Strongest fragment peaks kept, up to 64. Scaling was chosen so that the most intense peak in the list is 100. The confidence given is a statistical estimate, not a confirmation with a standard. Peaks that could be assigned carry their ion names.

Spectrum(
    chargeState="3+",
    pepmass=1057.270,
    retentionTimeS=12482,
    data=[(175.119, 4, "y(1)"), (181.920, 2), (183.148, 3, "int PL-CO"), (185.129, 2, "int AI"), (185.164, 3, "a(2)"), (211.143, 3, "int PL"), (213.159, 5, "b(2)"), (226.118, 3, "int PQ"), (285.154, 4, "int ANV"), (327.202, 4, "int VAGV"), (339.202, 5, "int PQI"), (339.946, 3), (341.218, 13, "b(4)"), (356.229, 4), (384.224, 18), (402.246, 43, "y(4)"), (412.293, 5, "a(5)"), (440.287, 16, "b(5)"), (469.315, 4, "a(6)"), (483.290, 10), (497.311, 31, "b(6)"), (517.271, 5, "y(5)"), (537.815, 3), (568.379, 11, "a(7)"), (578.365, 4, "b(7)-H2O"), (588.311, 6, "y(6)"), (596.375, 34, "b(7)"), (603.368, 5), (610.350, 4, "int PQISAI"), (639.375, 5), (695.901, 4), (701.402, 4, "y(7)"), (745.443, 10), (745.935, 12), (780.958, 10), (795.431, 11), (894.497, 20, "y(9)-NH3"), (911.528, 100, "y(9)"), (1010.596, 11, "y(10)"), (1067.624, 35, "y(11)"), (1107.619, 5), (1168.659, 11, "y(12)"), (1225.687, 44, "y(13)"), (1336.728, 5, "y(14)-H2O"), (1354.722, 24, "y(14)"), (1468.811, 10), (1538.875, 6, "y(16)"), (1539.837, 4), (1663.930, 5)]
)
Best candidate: IVAGVGVPQISAIANVAAALEGTGVPLIADGGIR
Conf.: almost certain
Mods: none
Elemental formula: C141H241N39O43
Monoisotopic mass: 3168.7870 Da
Intensity explained: 80%
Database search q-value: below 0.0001
Protein: Inosine-5'-monophosphate dehydrogenase (guaB, Q9HXM5)
Residues: 308-341
Taxon: Pseudomonas aeruginosa
Measured neutral mass: 3168.788 Da
Residues the ladder does not order: I1-V2, A3-G4, P8-A18, A19-L20, P26-L27, G31-I33

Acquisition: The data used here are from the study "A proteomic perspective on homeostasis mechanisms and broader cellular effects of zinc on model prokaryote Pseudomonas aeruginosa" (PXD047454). Organism(s): Pseudomonas aeruginosa PAO1. Recorded for this sample: material: cells; medium: M9 minimal medium; time: 16 h (mid-log phase). enzyme=trypsin. Data were collected on Q Exactive.